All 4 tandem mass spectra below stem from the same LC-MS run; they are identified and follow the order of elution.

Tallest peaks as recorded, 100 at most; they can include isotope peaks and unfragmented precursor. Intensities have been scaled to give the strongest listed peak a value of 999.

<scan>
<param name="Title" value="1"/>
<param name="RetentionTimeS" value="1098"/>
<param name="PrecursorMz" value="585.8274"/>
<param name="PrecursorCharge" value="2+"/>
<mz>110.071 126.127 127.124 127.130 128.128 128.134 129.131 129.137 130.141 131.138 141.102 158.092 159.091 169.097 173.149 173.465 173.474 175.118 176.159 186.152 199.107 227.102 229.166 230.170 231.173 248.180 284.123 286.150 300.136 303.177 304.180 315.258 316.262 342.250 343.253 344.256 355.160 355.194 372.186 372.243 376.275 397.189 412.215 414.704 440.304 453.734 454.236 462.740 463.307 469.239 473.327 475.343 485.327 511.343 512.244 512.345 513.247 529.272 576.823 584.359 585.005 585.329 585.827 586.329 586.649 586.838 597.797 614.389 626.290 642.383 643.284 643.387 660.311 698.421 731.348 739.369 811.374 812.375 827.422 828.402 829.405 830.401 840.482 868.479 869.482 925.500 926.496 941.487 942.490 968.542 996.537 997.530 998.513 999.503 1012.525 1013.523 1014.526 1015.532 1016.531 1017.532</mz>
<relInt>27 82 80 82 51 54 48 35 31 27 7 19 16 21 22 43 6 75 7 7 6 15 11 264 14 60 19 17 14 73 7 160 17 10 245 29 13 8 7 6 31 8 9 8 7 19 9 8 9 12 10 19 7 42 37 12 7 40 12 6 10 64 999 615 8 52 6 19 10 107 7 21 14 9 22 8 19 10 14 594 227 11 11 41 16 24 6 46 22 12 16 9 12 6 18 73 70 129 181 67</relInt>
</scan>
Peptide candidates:
- [TMT6plex]-LPAMPEGAR	confident
Precursor error: -2.3 ppm
Share of listed intensity explained: 79%
Bond coverage: 7 of 8
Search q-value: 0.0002
Stretches of unproven order: P5-E6
Annotation: 175.118 y1, 303.177 y3, 529.272 y5, 660.311 y6, 731.348 y7, 828.402 y8, 414.704 y8^2, 343.253 b1, 440.304 b2, 511.343 b3, 642.383 b4, 868.479 b6, 925.500 b7, 996.537 b8, 158.092 y1-NH3, 286.150 y3-NH3, 512.244 y5-NH3, 643.284 y6-NH3, 811.374 y8-NH3, 315.258 a1, 614.389 a4, 840.482 a6, 968.542 a8, 576.823 p-H2O^2, 585.827 p^2, 141.102 internal PA-CO, 169.097 internal PA, 199.107 internal PE-CO, 227.102 internal PE, 284.123 internal PEG, 300.136 internal PAM, 355.160 internal PEGA, 397.189 internal PAMP, 230.170 cleaved tag, 126.127 reporter ion, 127.124 reporter ion, 127.130 reporter ion, 128.128 reporter ion, 128.134 reporter ion, 129.131 reporter ion, 129.137 reporter ion, 130.141 reporter ion, 131.138 reporter ion, 231.173 cleaved tag 13C, 304.180 y3 13C, 316.262 a1 13C, 344.256 b1 13C, 512.345 b3 13C, 513.247 y5-NH3 13C, 586.329 p^2 13C, 643.387 b4 13C, 812.375 y8-NH3 13C, 829.405 y8 13C, 830.401 y8 13C2, 869.482 b6 13C, 926.496 b7 13C

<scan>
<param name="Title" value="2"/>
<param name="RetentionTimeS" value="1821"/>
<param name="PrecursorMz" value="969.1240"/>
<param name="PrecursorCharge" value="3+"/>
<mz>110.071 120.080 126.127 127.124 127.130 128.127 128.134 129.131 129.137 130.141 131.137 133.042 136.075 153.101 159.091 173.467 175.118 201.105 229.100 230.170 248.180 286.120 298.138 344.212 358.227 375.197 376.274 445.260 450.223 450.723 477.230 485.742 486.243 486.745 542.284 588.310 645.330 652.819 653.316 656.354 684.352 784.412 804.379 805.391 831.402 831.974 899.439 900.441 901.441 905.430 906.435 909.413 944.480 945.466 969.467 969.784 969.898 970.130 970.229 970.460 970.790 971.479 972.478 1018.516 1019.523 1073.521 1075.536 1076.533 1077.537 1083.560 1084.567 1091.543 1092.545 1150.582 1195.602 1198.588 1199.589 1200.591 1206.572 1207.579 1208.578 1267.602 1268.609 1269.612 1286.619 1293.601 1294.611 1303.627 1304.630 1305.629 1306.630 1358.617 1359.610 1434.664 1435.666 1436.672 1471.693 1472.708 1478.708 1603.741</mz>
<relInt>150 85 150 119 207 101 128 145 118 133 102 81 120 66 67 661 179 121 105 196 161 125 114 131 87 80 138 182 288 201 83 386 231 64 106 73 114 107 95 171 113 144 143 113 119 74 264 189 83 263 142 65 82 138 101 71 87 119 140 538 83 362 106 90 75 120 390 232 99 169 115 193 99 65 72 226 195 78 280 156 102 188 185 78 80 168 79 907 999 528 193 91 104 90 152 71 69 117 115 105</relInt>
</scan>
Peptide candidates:
- [TMT6plex]-QSPNQDALDC[Carbamidomethyl]LMPMGLTSENVAER	confident
Precursor error: -4.0 ppm
Share of listed intensity explained: 55%
Bond coverage: 18 of 23
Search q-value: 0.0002
Stretches of unproven order: P3-N4, A7-L8, S18-E19, N20-V21, A22-E23
Annotation: 175.118 y1, 375.197 y3, 588.310 y5, 804.379 y7, 905.430 y8, 1018.516 y9, 1075.536 y10, 1206.572 y11, 1303.627 y12, 1434.664 y13, 358.227 b1, 445.260 b2, 656.354 b4, 784.412 b5, 899.439 b6, 1083.560 b8, 1198.588 b9, 1358.617 b10, 1471.693 b11, 286.120 internal PMG, 133.042 Imm-C(cam), 230.170 cleaved tag, 126.127 reporter ion, 127.124 reporter ion, 127.130 reporter ion, 128.127 reporter ion, 128.134 reporter ion, 129.131 reporter ion, 129.137 reporter ion, 130.141 reporter ion, 131.137 reporter ion, 900.441 b6 13C, 901.441 b6 13C2, 906.435 y8 13C, 1019.523 y9 13C, 1076.533 y10 13C, 1077.537 y10 13C2, 1084.567 b8 13C, 1199.589 b9 13C, 1200.591 b9 13C2, 1207.579 y11 13C, 1208.578 y11 13C2, 1304.630 y12 13C, 1305.629 y12 13C2, 1306.630 y12 13C3, 1359.610 b10 13C, 1435.666 y13 13C, 1436.672 y13 13C2, 1472.708 b11 13C

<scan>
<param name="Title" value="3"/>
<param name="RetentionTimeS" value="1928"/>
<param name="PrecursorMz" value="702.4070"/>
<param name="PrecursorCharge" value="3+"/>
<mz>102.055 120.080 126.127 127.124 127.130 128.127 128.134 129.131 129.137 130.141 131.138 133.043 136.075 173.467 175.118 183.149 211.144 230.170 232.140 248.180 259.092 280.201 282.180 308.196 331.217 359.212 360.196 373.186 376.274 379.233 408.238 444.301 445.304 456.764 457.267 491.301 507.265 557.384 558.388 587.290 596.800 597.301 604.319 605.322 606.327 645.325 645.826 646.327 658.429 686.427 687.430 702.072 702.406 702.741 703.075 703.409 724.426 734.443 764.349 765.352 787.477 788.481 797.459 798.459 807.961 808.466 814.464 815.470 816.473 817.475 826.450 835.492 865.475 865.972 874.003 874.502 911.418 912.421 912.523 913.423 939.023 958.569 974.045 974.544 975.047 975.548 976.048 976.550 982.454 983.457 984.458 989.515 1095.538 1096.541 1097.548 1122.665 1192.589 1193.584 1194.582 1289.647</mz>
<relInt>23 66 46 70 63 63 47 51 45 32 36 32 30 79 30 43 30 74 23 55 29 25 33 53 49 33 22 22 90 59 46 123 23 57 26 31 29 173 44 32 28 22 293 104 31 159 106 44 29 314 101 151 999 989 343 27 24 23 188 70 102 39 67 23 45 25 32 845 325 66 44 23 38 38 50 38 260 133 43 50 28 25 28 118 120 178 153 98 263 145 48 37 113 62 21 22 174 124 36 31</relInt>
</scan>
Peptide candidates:
- [TMT6plex]-EWIEEIIK[TMT6plex]DDK[TMT6plex]	fairly confident
Precursor error: -1.6 ppm
Share of listed intensity explained: 33%
Bond coverage: 4 of 10
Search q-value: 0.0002
Stretches of unproven order: W2-I3, E4-D9
Annotation: 376.274 y1, 491.301 y2, 724.426 y8^2, 874.003 y10^2, 359.212 b1, 807.961 b9^2, 865.475 b10^2, 331.217 a1, 702.406 p^3, 102.055 Imm-E, 230.170 cleaved tag, 126.127 reporter ion, 127.124 reporter ion, 127.130 reporter ion, 128.127 reporter ion, 128.134 reporter ion, 129.131 reporter ion, 129.137 reporter ion, 130.141 reporter ion, 131.138 reporter ion, 702.741 p^3 13C, 703.075 p^3 13C2, 703.409 p^3 13C3, 808.466 b9^2 13C, 865.972 b10^2 13C, 874.502 y10^2 13C
Probably co-isolated: [TMT6plex]-TIIEEPPLAFC[Carbamidomethyl]PFQGR, 3+, precursor 702.04. Ions: 175.118 y1, 232.140 y2, 360.196 y3, 444.301 b2, 507.265 y4, 557.384 b3, 604.319 y5, 686.427 b4, 764.349 y6, 815.470 b5, 911.418 y7, 912.523 b6, 982.454 y8, 1095.538 y9, 1122.665 b8, 1192.589 y10, 1289.647 y11

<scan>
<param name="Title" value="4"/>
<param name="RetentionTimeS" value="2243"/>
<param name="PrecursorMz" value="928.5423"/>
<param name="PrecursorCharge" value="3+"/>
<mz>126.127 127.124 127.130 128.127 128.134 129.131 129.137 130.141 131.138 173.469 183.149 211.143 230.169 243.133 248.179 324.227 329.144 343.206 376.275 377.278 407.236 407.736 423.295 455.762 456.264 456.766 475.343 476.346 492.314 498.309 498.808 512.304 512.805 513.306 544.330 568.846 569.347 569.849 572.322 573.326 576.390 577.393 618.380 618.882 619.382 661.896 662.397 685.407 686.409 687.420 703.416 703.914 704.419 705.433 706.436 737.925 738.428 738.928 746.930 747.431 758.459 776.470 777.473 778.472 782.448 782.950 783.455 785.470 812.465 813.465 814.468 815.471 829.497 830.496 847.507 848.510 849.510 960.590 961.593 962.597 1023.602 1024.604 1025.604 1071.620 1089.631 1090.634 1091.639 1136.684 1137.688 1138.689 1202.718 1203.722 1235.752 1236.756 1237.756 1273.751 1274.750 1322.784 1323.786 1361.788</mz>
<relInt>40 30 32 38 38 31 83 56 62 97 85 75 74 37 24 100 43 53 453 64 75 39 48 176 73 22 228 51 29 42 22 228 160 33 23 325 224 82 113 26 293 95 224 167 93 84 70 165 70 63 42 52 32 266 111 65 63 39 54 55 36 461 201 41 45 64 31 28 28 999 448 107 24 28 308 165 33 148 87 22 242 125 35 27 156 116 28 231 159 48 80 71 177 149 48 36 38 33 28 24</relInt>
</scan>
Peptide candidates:
- [TMT6plex]-ENVLQPLLVSTSAIELAAETVK[TMT6plex]	confident
Precursor error: -1.7 ppm
Share of listed intensity explained: 72%
Bond coverage: 17 of 21
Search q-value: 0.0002
Stretches of unproven order: E1-V3, P6-L7, T11-S12
Annotation: 376.275 y1, 475.343 y2, 576.390 y3, 705.433 y4, 776.470 y5, 847.507 y6, 960.590 y7, 1089.631 y8, 1202.718 y9, 1273.751 y10, 572.322 b3, 685.407 b4, 813.465 b5, 1023.602 b7, 1136.684 b8, 1235.752 b9, 1322.784 b10, 687.420 y4-H2O, 758.459 y5-H2O, 829.497 y6-H2O, 1071.620 y8-H2O, 544.330 a3, 785.470 a5, 183.149 internal PL-CO, 211.143 internal PL, 243.133 internal IE, 324.227 internal PLL, 423.295 internal PLLV, 230.169 cleaved tag, 126.127 reporter ion, 127.124 reporter ion, 127.130 reporter ion, 128.127 reporter ion, 128.134 reporter ion, 129.131 reporter ion, 129.137 reporter ion, 130.141 reporter ion, 131.138 reporter ion, 377.278 y1 13C, 476.346 y2 13C, 573.326 b3 13C, 577.393 y3 13C, 686.409 b4 13C, 706.436 y4 13C, 777.473 y5 13C, 778.472 y5 13C2, 814.468 b5 13C, 815.471 b5 13C2, 848.510 y6 13C, 849.510 y6 13C2, 961.593 y7 13C, 962.597 y7 13C2, 1024.604 b7 13C, 1025.604 b7 13C2, 1090.634 y8 13C, 1091.639 y8 13C2, 1137.688 b8 13C, 1138.689 b8 13C2, 1203.722 y9 13C, 1236.756 b9 13C, 1237.756 b9 13C2, 1274.750 y10 13C, 1323.786 b10 13C

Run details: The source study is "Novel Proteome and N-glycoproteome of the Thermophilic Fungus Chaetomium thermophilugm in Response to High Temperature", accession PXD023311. Organism: Thermochaetoides thermophila. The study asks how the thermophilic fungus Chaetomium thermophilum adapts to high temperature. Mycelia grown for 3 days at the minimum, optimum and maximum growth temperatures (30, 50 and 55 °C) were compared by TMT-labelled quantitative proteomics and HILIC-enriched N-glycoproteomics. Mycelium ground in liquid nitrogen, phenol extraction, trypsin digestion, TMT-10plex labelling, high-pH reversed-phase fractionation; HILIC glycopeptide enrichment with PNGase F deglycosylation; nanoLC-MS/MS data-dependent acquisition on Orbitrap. Experimental condition: strain: CGMCC 3.17990; material: mycelium; medium: CCM medium; time: 3 days growth; temperature: 30, 50 and 55 °C mixed in one TMT set; fraction: 10. Digestion was done with trypsin. Measured on Q Exactive Plus (HCD).